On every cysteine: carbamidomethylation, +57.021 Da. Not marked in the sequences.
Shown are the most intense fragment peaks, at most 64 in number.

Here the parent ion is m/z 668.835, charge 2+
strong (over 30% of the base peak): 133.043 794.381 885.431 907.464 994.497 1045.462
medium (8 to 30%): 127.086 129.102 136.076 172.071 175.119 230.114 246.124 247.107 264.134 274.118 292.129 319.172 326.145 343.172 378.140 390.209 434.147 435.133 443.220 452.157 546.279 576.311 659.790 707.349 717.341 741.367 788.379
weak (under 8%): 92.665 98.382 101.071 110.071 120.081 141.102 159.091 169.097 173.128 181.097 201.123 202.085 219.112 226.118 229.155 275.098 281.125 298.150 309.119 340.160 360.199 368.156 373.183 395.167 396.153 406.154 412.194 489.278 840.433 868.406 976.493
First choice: GNK(+43.01)SISMSVAGSR
Certainty: probable
Molecular formula: C52H93N19O20S; Matched intensity: 34%; Bonds covered: 10 of 12; Neutral mass: 1335.655 Da; Order not fixed by the main ion series: G1-N2, G11-S12
Annotation:
794.381 y8
994.497 y10
907.464 y9
576.311 y6
707.349 y7
175.119 y1
390.209 y4
326.145 b3-NH3
172.071 b2
343.172 b3
319.172 y3
489.278 y5
412.194 b4-H2O
976.493 y10-H2O
373.183 y4-NH3

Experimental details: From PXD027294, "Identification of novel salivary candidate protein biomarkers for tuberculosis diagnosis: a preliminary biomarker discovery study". organism=Homo sapiens. The sample was digested using trypsin. Fragmentation was carried out by HCD, with Q Exactive as the instrument.